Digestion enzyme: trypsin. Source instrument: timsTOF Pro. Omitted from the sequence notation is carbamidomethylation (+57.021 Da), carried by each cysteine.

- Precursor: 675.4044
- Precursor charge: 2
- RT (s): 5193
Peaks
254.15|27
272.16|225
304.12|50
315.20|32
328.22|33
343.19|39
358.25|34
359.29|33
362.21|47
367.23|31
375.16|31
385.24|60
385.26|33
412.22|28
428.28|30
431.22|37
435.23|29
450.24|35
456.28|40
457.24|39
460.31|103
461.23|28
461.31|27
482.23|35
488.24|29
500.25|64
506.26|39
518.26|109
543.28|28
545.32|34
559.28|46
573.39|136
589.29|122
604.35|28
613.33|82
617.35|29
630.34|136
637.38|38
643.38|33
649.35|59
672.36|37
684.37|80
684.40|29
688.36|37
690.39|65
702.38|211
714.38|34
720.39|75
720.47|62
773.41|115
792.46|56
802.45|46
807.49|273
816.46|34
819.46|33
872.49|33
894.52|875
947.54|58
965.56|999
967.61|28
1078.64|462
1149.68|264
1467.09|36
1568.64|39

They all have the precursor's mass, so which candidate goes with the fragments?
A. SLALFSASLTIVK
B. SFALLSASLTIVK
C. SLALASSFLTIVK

Best fit: C

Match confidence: confident
Matched peaks: {"b3-H2O": 254.15, "b3": 272.16, "internal-LTI": 328.22, "internal-ALAS": 343.19, "b4-H2O": 367.23, "b4": 385.24, "b5": 456.28, "y4": 460.31, "y5": 573.39, "b7": 630.34, "y6": 720.47, "y7": 807.49, "b9-H2O": 872.49, "y8": 894.52, "y9-H2O": 947.54, "y9": 965.56, "y10": 1078.64, "y11": 1149.68}